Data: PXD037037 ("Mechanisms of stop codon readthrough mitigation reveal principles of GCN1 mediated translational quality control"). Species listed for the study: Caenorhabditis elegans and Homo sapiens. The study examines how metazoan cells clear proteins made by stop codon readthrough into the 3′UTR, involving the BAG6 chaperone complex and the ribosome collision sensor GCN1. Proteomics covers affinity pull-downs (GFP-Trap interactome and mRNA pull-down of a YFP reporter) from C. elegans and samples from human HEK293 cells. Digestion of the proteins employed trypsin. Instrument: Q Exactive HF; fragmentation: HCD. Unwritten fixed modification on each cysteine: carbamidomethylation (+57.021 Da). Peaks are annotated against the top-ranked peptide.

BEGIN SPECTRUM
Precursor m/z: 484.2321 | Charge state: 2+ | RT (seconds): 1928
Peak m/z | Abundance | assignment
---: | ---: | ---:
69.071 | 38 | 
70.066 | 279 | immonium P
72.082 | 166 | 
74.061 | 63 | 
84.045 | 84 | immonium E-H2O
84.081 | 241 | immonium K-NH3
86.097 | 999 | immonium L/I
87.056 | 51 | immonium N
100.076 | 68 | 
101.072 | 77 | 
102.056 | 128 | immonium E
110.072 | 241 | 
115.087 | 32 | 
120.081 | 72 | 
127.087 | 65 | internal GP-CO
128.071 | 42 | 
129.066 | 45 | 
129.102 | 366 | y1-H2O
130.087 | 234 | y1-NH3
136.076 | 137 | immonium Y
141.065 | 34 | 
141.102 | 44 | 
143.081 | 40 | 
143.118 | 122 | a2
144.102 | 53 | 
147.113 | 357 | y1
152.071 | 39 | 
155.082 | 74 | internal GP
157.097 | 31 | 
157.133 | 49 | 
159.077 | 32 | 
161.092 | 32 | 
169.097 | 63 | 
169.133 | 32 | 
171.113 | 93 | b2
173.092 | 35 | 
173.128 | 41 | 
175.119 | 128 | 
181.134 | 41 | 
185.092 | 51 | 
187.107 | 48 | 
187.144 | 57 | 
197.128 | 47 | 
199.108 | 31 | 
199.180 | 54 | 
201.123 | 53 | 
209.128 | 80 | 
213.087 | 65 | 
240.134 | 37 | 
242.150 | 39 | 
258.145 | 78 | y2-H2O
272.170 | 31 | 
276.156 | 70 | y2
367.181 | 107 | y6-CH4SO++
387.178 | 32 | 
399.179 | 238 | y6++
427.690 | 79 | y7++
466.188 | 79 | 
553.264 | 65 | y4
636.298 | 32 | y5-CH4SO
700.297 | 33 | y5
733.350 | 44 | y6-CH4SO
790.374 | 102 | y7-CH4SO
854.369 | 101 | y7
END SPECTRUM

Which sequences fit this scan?
IGPM(ox)NYEK
ID confidence: secure
Runners-up: none

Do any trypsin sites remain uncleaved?
Missed sites: 0.

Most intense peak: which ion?
For m/z 86.097, the assignment is immonium L/I: the immonium ion of leucine or isoleucine.